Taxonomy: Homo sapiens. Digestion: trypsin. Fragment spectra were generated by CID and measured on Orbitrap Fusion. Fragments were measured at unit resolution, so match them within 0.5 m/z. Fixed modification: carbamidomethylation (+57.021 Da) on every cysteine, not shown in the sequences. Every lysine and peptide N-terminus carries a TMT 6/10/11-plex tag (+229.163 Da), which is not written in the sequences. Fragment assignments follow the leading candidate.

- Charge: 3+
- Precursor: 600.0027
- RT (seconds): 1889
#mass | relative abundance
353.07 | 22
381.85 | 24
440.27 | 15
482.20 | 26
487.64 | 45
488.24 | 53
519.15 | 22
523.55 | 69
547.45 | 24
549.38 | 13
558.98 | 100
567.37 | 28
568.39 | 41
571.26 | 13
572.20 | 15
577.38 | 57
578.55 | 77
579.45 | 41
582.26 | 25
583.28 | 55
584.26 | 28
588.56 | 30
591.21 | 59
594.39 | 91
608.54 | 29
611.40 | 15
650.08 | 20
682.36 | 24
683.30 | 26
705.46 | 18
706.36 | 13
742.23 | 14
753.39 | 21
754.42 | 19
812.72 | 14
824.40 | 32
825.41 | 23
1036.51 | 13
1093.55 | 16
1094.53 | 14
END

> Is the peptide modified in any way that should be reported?
Negative.

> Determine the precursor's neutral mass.
Mass (neutral) 1796.986 Da, computed as (m/z − 1.00728) × 3.

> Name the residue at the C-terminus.
R = arginine.

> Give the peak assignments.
[(482.20, "y4"), (583.28, "y5"), (682.36, "y6"), (753.39, "y7"), (824.40, "y8"), (1036.51, "y10"), (519.15, "y10++"), (1093.55, "y11"), (547.45, "y11++"), (611.40, "y12++"), (440.27, "b2"), (577.38, "b3"), (705.46, "b4"), (381.85, "b5++"), (488.24, "b7++"), (523.55, "b8++"), (558.98, "b9++"), (608.54, "b10++"), (812.72, "b14++"), (549.38, "a3")]

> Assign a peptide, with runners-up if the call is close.
PIHQGPDAAVTGHIR (confident)

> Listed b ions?
b2, b3, b4, b5, b7, b8, b9, b10 and b14.

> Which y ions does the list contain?
y4, y5, y6, y7, y8, y10, y11 and y12.